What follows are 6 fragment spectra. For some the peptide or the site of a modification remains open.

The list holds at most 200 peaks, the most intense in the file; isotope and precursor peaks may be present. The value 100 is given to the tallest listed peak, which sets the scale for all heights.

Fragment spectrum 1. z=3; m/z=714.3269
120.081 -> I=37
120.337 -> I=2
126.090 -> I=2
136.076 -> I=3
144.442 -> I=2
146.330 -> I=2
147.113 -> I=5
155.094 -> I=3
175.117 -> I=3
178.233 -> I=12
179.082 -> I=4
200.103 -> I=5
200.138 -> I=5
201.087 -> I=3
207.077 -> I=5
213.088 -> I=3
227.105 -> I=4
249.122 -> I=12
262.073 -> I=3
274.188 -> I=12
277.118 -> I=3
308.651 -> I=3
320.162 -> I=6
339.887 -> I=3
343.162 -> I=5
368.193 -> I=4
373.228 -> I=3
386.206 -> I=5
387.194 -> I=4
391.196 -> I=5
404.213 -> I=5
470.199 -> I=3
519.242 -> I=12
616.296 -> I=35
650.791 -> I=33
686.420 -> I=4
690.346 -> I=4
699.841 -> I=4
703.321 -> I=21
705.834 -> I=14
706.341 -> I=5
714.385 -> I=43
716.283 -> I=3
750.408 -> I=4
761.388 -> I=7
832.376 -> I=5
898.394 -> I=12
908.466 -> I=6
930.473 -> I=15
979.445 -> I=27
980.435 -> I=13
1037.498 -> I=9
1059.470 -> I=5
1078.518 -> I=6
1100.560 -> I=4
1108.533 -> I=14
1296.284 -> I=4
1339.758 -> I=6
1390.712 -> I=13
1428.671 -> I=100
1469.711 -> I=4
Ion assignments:
147.11,y1
404.21,y3
519.24,y4
616.30,y5
308.65,y5²⁺
703.32,y6
832.38,y7
979.45,y8
1078.52,y9
200.10,b2
716.28,b7
386.21,y3-H2O
387.19,y3-NH3
343.16,y6-H2O²⁺
898.39,b9-H2O
120.08,imm(F)
Candidate sequences:
1) AQDNADTVTFVFESPN(deam)QEK, probability 99%
Formula: C92H137N23O36
Precursor mass error: -0.4 ppm
Matched intensity: 31%

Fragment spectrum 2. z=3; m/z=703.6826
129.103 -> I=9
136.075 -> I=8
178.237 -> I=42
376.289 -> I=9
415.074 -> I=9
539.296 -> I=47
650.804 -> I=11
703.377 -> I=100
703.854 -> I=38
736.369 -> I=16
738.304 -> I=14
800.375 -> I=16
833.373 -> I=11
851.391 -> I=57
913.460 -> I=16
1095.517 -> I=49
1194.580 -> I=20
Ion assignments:
539.30,y5
800.38,y7
913.46,y8
738.30,b6
851.39,b7
1095.52,b9
1194.58,b10
129.10,y1-H2O
833.37,b7-H2O
Candidate sequences:
1) ENLEHDLPFVLNM(ox)PTGHK selected as M+2, probability 90%
Formula: C93H143N25O29S
Matched intensity: 51%

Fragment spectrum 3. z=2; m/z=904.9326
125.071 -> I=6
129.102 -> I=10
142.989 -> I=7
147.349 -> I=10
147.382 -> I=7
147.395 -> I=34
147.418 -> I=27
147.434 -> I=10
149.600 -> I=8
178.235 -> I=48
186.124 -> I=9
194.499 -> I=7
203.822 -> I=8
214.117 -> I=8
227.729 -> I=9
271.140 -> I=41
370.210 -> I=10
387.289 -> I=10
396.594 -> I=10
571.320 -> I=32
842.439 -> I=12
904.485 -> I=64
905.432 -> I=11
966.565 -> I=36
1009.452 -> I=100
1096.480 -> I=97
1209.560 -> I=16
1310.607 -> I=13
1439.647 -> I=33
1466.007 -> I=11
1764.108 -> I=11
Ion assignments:
1009.45,y9
1096.48,y10
1209.56,y11
1310.61,y12
1439.65,y13
271.14,b3
370.21,b4
129.10,a2
186.12,VN-CO internal
214.12,VN internal
Candidate sequences:
1) GVNVETISP(ox)GDESTYPK, probability 35%

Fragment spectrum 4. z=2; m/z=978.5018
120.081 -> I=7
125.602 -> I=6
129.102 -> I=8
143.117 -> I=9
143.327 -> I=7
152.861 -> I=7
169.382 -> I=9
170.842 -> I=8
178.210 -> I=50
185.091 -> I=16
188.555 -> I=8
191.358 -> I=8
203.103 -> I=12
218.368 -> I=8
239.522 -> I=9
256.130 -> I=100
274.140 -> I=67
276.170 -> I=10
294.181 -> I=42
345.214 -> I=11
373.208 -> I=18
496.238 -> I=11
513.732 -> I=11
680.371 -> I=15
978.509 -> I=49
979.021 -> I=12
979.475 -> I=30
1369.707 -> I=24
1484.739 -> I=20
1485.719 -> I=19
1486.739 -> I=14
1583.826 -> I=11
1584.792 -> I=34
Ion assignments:
294.18,y2
496.24,y4
680.37,y6
1369.71,y12
1484.74,y13
1583.83,y14
203.10,b2
274.14,b3
373.21,b4
129.10,y1-H2O
276.17,y2-H2O
185.09,b2-H2O
256.13,b3-H2O
345.21,a4
978.51,prec²⁺
120.08,imm(F)
Candidate sequences:
1) TTAVVN(deam)GEFKDIALSDFK, probability 90%
Formula: C88H138N20O30
Precursor mass error: +0.1 ppm
Matched intensity: 63%

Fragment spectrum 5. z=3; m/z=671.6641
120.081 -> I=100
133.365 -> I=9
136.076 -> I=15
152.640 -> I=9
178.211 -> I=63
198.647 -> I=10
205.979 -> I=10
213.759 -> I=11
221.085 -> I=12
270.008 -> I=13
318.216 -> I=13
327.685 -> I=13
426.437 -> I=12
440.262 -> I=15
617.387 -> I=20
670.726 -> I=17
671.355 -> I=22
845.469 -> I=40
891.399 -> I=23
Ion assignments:
845.47,y8
891.40,b8
120.08,imm(F)
136.08,imm(Y)
Candidate sequences:
1) YGPNTPNFFEGTLQDAIK selected as M+1, probability 60%

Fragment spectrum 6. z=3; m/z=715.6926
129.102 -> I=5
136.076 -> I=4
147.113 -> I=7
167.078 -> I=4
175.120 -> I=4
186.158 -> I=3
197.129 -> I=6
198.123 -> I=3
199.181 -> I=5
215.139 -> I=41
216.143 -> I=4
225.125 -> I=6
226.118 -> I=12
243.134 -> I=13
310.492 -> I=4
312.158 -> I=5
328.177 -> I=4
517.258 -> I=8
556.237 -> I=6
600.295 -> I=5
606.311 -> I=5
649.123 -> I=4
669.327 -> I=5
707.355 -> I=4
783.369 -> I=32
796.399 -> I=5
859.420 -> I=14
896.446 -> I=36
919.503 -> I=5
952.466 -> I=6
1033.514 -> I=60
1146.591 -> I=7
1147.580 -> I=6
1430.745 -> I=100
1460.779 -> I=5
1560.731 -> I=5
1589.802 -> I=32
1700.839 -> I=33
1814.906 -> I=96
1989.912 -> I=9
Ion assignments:
147.11,y1
783.37,y7
896.45,y8
1033.51,y9
517.26,y9²⁺
1146.59,y10
1589.80,y14
859.42,y15²⁺
1814.91,y16
243.13,b2
129.10,y1-H2O
1700.84,y15-NH3
225.13,b2-H2O
312.16,b3-H2O
215.14,a2
198.12,PQ-CO internal
226.12,PQ internal
556.24,PQESN internal
136.08,imm(Y)
216.14,a2+i
Candidate sequences:
1) ELSPQESNIIHIGSQNSYK selected as M+1, probability 99%
Formula: C92H146N26O33
Matched intensity: 69%

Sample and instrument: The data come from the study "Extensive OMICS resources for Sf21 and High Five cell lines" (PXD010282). The study covers Spodoptera frugiperda and Trichoplusia ni. Cleavage enzyme: trypsin. Note that fragments of known charge are reported as if singly charged.